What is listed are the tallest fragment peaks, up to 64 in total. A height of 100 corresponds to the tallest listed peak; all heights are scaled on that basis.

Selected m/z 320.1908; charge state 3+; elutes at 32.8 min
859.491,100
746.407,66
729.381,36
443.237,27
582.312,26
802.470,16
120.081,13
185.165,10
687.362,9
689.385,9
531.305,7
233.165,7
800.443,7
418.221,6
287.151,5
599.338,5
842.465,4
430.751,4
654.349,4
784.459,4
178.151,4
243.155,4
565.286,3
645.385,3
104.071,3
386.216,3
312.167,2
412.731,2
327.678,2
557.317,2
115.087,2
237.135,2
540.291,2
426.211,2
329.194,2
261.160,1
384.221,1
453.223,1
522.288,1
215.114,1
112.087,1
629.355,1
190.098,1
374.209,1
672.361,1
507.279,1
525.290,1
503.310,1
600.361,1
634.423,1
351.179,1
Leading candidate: VLFRGGPRG (99%)
Modified residues: none
Chemical formula: C43H71N15O10
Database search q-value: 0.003
Taxon: Homo sapiens
Peak annotations: [(329.194, "y(3)"), (386.216, "y(4)"), (443.237, "y(5)"), (599.338, "y(6)"), (746.407, "y(7)"), (859.491, "y(8)"), (215.114, "y(2)-17"), (312.167, "y(3)-17"), (426.211, "y(5)-17"), (582.312, "y(6)-17"), (729.381, "y(7)-17"), (842.465, "y(8)-17"), (185.165, "a(2)"), (233.165, "LF-28 internal"), (261.160, "LF internal"), (418.221, "FRGG internal"), (112.087, "immonium R-17"), (120.081, "immonium F")]

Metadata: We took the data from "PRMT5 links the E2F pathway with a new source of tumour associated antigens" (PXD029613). The sample derives from Homo sapiens. Sample conditions: strain: HCT116; material: colon cancer cells. No protease was used to prepare these peptides. Mass spectrometer used: Orbitrap Fusion Lumos.